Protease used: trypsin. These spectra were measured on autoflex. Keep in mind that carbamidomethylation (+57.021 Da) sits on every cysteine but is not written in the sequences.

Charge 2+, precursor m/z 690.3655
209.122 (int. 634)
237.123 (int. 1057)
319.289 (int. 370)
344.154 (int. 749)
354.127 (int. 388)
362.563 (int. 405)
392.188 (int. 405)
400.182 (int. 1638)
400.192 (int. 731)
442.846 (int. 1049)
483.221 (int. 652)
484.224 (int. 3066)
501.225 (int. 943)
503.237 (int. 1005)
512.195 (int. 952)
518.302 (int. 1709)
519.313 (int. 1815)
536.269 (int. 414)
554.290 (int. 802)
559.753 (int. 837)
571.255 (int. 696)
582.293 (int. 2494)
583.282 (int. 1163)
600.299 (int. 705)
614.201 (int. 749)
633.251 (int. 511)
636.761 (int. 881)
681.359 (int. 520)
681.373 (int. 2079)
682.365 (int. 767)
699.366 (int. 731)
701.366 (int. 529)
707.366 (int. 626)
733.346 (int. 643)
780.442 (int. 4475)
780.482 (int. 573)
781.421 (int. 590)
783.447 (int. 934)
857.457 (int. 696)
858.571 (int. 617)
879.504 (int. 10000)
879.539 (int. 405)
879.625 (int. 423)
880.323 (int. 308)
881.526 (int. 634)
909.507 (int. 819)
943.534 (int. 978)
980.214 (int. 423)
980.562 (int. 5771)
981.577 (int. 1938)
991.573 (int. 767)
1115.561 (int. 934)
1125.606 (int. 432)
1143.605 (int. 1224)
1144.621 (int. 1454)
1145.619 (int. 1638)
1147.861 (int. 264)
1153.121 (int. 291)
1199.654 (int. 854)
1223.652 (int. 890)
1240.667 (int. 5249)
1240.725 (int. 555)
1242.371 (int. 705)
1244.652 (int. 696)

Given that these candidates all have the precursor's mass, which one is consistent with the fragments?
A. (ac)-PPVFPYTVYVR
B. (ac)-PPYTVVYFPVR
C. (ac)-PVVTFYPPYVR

Choice B, (ac)-PPYTVVYFPVR. A count of matched b and y ions gives 3 for A, 12 for B and 1 for C.

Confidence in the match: 99%
Matched peaks: 879.504 [y7], 980.562 [y8], 1240.667 [y10], 780.442 [y6], 582.293 [b5-H2O], 681.373 [y5], 518.302 [y4], 400.182 [b3], 1143.605 [y9], 237.123 [b2], 501.225 [b4], 1223.652 [y10-NH3], 699.366 [b6], 600.299 [b5], 483.221 [b4-H2O], 681.359 [b6-H2O], 1125.606 [y9-H2O]